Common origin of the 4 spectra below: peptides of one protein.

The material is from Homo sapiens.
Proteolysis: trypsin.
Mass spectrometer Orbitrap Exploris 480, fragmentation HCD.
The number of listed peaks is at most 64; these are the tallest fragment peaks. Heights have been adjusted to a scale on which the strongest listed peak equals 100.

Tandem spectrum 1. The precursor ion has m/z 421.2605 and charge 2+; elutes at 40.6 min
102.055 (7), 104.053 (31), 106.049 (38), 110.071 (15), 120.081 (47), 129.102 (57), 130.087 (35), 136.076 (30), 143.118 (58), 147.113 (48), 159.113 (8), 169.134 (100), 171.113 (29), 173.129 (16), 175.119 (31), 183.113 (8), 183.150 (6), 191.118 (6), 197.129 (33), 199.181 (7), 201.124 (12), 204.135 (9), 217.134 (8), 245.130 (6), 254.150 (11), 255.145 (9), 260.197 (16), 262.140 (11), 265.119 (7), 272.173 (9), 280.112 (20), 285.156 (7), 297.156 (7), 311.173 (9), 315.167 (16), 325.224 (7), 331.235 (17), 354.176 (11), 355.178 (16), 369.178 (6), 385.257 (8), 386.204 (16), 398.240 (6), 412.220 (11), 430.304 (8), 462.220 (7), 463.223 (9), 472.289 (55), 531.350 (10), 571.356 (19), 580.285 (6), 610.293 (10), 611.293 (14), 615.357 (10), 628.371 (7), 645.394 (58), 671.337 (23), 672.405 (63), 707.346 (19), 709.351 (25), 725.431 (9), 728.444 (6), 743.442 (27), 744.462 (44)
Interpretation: PVNTVALK (99%)
Labelled peaks:
102.055 7 ?
104.053 31 ?
106.049 38 ?
110.071 15 ?
120.081 47 ?
129.102 57 y(1)-H2O
130.087 35 y(1)-NH3
136.076 30 ?
143.118 58 ?
147.113 48 y(1)
159.113 8 ?
169.134 100 a(2)
171.113 29 ?
173.129 16 ?
175.119 31 ?
183.113 8 ?
183.150 6 ?
191.118 6 ?
197.129 33 b(2)
199.181 7 ?
201.124 12 ?
204.135 9 ?
217.134 8 ?
245.130 6 ?
254.150 11 ?
255.145 9 ?
260.197 16 y(2)
262.140 11 ?
265.119 7 ?
272.173 9 ?
280.112 20 ?
285.156 7 ?
297.156 7 internal VNT-H2O
311.173 9 b(3)
315.167 16 internal VNT
325.224 7 ?
331.235 17 y(3)
354.176 11 ?
355.178 16 ?
369.178 6 ?
385.257 8 ?
386.204 16 internal NTVA
398.240 6 ?
412.220 11 b(4)
430.304 8 y(4)
462.220 7 ?
463.223 9 ?
472.289 55 ?
531.350 10 y(5)
571.356 19 ?
580.285 6 ?
610.293 10 ?
611.293 14 ?
615.357 10 ?
628.371 7 y(6)-NH3
645.394 58 y(6)
671.337 23 ?
672.405 63 ?
707.346 19 ?
709.351 25 ?
725.431 9 ?
728.444 6 ?
743.442 27 ?
744.462 44 y(7)

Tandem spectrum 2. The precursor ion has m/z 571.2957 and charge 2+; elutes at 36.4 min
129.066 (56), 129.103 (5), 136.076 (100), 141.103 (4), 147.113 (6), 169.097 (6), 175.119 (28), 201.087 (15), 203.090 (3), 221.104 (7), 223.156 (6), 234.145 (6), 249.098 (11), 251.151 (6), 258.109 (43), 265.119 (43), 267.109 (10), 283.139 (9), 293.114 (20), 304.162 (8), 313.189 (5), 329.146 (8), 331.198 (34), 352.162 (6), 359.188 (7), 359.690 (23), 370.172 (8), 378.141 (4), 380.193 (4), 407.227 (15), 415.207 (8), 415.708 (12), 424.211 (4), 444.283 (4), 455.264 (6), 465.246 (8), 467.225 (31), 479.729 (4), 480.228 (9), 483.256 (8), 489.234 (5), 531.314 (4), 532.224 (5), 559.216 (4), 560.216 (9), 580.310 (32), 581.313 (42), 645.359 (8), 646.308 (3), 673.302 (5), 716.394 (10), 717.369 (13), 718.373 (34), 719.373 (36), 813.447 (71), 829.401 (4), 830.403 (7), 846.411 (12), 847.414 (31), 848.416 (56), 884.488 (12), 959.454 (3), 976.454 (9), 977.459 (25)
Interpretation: GAEAPANSLPSK (99%)
Labelled peaks:
129.066 56 b(2)
129.103 5 y(1)-H2O
136.076 100 ?
141.103 4 ?
147.113 6 y(1)
169.097 6 ?
175.119 28 ?
201.087 15 ?
203.090 3 ?
221.104 7 ?
223.156 6 ?
234.145 6 y(2)
249.098 11 ?
251.151 6 ?
258.109 43 b(3)
265.119 43 ?
267.109 10 ?
283.139 9 internal PAN
293.114 20 ?
304.162 8 ?
313.189 5 y(3)-H2O
329.146 8 b(4)
331.198 34 y(3)
352.162 6 ?
359.188 7 ?
359.690 23 ?
370.172 8 internal PANS
378.141 4 ?
380.193 4 ?
407.227 15 y(8)++
415.207 8 ?
415.708 12 ?
424.211 4 ?
444.283 4 y(4)
455.264 6 ?
465.246 8 ?
467.225 31 ?
479.729 4 ?
480.228 9 ?
483.256 8 internal PANSL
489.234 5 ?
531.314 4 y(5)
532.224 5 ?
559.216 4 ?
560.216 9 ?
580.310 32 internal PANSLP
581.313 42 ?
645.359 8 y(6)
646.308 3 ?
673.302 5 ?
716.394 10 y(7)
717.369 13 ?
718.373 34 ?
719.373 36 ?
813.447 71 y(8)
829.401 4 ?
830.403 7 ?
846.411 12 ?
847.414 31 ?
848.416 56 ?
884.488 12 y(9)
959.454 3 ?
976.454 9 ?
977.459 25 ?

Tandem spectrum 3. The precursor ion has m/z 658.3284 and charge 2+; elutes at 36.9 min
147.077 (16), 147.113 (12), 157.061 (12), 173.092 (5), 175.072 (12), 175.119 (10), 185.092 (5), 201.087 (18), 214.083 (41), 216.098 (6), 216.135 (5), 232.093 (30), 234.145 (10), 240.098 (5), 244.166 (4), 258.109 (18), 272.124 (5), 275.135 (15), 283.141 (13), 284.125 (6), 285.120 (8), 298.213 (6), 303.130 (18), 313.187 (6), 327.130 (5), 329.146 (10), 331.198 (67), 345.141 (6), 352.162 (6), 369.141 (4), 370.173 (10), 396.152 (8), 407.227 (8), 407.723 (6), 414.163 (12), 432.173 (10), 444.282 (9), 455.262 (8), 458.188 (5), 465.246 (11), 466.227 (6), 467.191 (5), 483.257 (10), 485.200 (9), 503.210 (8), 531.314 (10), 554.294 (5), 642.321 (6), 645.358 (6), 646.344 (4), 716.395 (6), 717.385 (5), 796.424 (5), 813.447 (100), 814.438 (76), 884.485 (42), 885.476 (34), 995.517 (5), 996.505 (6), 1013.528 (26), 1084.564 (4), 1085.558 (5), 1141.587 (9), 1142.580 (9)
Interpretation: SSGAEAPANSLPSK (99%)
Labelled peaks:
147.077 16 a(2)
147.113 12 y(1)
157.061 12 b(2)-H2O
173.092 5 internal AE-CO
175.072 12 b(2)
175.119 10 ?
185.092 5 internal PS
201.087 18 internal AE
214.083 41 b(3)-H2O
216.098 6 internal SGA
216.135 5 y(2)-H2O
232.093 30 b(3)
234.145 10 y(2)
240.098 5 internal GAE-H2O
244.166 4 ?
258.109 18 internal GAE
272.124 5 internal AEA
275.135 15 a(4)
283.141 13 internal PAN
284.125 6 ?
285.120 8 b(4)-H2O
298.213 6 ?
303.130 18 b(4)
313.187 6 y(3)-H2O
327.130 5 ?
329.146 10 internal GAEA
331.198 67 y(3)
345.141 6 internal SGAE
352.162 6 ?
369.141 4 ?
370.173 10 internal PANS
396.152 8 ?
407.227 8 y(8)++
407.723 6 ?
414.163 12 b(5)-H2O
432.173 10 b(5)
444.282 9 y(4)
455.262 8 ?
458.188 5 ?
465.246 11 ?
466.227 6 ?
467.191 5 ?
483.257 10 internal PANSL
485.200 9 b(6)-H2O
503.210 8 b(6)
531.314 10 y(5)
554.294 5 ?
642.321 6 ?
645.358 6 y(6)
646.344 4 ?
716.395 6 y(7)
717.385 5 ?
796.424 5 y(8)-NH3
813.447 100 y(8)
814.438 76 ?
884.485 42 y(9)
885.476 34 ?
995.517 5 y(10)-H2O
996.505 6 y(10)-NH3
1013.528 26 y(10)
1084.564 4 y(11)
1085.558 5 ?
1141.587 9 y(12)
1142.580 9 ?

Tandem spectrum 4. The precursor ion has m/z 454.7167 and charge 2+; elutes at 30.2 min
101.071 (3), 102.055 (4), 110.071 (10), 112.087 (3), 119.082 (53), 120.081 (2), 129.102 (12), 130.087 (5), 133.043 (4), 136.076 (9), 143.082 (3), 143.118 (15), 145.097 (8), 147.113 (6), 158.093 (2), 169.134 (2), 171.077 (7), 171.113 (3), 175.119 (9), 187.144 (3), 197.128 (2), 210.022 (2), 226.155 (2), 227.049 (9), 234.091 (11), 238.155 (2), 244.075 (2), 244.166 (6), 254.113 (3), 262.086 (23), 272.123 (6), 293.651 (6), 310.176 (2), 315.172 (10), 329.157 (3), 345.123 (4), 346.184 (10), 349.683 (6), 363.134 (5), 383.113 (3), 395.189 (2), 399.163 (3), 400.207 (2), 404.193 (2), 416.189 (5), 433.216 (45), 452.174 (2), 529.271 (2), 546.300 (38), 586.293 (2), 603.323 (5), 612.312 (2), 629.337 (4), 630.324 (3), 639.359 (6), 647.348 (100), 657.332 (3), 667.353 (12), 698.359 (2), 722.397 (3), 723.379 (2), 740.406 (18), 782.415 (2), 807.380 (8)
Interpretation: TC(+57.02)TLSGNR (99%)
Labelled peaks:
101.071 3 ?
102.055 4 ?
110.071 10 ?
112.087 3 imm(R-NH3)
119.082 53 ?
120.081 2 ?
129.102 12 ?
130.087 5 ?
133.043 4 imm(C(cam))
136.076 9 ?
143.082 3 ?
143.118 15 ?
145.097 8 ?
147.113 6 ?
158.093 2 y(1)-NH3
169.134 2 ?
171.077 7 ?
171.113 3 ?
175.119 9 y(1)
187.144 3 ?
197.128 2 ?
210.022 2 ?
226.155 2 ?
227.049 9 ?
234.091 11 a(2)
238.155 2 ?
244.075 2 b(2)-H2O
244.166 6 ?
254.113 3 ?
262.086 23 b(2)
272.123 6 ?
293.651 6 ?
310.176 2 ?
315.172 10 y(6)-H2O++
329.157 3 y(3)-NH3
345.123 4 b(3)-H2O
346.184 10 y(3)
349.683 6 ?
363.134 5 b(3)
383.113 3 ?
395.189 2 y(7)-H2O++
399.163 3 ?
400.207 2 ?
404.193 2 y(7)++
416.189 5 y(4)-NH3
433.216 45 y(4)
452.174 2 ?
529.271 2 y(5)-NH3
546.300 38 y(5)
586.293 2 ?
603.323 5 ?
612.312 2 ?
629.337 4 y(6)-H2O
630.324 3 y(6)-NH3
639.359 6 ?
647.348 100 y(6)
657.332 3 ?
667.353 12 ?
698.359 2 ?
722.397 3 ?
723.379 2 ?
740.406 18 ?
782.415 2 ?
807.380 8 y(7)

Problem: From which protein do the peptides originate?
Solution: Mitochondrial antiviral-signaling protein (MAVS, Q7Z434).

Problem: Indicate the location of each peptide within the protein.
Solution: TCTLSGNR (45-52), SSGAEAPANSLPSK (284-297), GAEAPANSLPSK (286-297), PVNTVALK (304-311).

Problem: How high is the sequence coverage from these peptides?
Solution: 30 of 540 residues (6%).